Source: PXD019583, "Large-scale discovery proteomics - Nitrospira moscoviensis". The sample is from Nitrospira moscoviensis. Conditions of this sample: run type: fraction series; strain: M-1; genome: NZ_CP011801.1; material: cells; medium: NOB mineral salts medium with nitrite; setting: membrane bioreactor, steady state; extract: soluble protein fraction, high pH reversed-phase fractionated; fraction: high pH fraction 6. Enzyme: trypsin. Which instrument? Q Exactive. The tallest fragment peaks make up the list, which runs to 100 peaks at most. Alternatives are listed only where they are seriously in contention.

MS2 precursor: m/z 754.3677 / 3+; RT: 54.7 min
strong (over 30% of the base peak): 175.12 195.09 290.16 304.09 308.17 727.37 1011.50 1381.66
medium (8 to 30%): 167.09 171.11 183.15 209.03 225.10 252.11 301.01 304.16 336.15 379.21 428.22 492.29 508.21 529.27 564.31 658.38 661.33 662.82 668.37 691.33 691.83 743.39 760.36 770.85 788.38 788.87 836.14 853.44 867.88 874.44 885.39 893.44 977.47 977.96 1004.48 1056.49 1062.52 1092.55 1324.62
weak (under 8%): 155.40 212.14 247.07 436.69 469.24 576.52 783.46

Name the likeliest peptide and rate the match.
HGLAIGHGHGPTDHFYFLER - very high

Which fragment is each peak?
167.09 -> a(2), 175.12 -> y(1), 195.09 -> b(2), 252.11 -> internal-GHG, 290.16 -> b(3)-H2O, 304.16 -> y(2), 308.17 -> b(3), 379.21 -> b(4), 469.24 -> b(10)^2, 492.29 -> b(5), 564.31 -> y(4), 662.82 -> y(10)^2, 668.37 -> b(7)-H2O, 691.33 -> y(11)^2, 691.83 -> y(11)^2 M+1, 727.37 -> y(5), 743.39 -> b(8), 788.38 -> y(13)^2, 874.44 -> y(6), 885.39 -> y(15)^2, 977.47 -> y(17)^2, 1011.50 -> y(7), 1062.52 -> y(19)^2, 1324.62 -> y(10), 1381.66 -> y(11)

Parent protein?
hydroxymethylpyrimidine kinase (thiD, A0A0K2G988), residues 247 to 266.

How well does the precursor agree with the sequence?
Since the calculated m/z is 754.3715, the error works out to -5.0 ppm.